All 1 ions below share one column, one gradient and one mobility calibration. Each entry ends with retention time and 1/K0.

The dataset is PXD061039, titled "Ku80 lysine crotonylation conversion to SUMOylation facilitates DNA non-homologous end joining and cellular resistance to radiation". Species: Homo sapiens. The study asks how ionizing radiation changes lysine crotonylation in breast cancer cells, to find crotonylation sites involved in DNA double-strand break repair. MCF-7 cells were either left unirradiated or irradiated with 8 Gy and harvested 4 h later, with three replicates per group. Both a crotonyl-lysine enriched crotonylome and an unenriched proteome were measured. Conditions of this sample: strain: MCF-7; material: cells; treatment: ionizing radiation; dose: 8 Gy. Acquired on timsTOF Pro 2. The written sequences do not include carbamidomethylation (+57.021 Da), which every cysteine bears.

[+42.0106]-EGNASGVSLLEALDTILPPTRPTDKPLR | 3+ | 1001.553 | 82.8 min | 1.142